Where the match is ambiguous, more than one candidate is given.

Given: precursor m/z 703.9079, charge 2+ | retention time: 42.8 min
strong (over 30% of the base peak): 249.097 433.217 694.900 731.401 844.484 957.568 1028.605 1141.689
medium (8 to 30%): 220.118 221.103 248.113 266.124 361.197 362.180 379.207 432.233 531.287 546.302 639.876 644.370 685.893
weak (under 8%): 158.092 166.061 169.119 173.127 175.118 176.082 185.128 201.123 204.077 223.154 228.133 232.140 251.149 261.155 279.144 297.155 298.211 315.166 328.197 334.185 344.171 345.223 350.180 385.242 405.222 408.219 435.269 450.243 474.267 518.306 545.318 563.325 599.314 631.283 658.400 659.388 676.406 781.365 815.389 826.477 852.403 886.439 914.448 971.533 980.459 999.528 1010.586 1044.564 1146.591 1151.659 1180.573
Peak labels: y1-NH3+ at 158.092; LS-CO internal at 173.127; y1+ at 175.118; LA internal at 185.128; LS internal at 201.123; HL-CO internal at 223.154; y2+ at 232.140; b2-H2O+ at 248.113; b2-NH3+ at 249.097; HL internal at 251.149; b2+ at 266.124; LAL internal at 298.211; y3-NH3+ at 328.197; y3+ at 345.223; b3-H2O+ at 361.197; b3-NH3+ at 362.180; b3+ at 379.207; ALLS internal at 385.242; b4-H2O+ at 432.233; b4-NH3+ at 433.217; HLAL internal at 435.269; b4+ at 450.243; y4+ at 474.267; y5+ at 531.287; b5-H2O+ at 545.318; b5-NH3+ at 546.302; b5+ at 563.325; y12++ at 639.876; y6+ at 644.370; b6-H2O+ at 658.400; b6-NH3+ at 659.388; b6+ at 676.406; precursor-H2O++ at 694.900; y7+ at 731.401; y8-H2O+ at 826.477; y8+ at 844.484; y9+ at 957.568; y10-H2O+ at 1010.586; y10+ at 1028.605; y11+ at 1141.689
Proposed sequence: QHLALLSLGEIGR
Estimated confidence: secure
Modified residues: none | Molecular formula: C62H107N19O18 | Precursor error: -2.1 ppm | Explained intensity: 86% | Precursor neutral mass: 1405.801 Da | Residues whose order the peaks leave open: none

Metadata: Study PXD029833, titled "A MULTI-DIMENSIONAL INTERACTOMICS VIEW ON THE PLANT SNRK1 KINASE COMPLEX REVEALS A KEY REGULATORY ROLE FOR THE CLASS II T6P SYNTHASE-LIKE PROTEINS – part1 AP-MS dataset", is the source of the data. The material is from Arabidopsis thaliana. Protease for the digest: trypsin.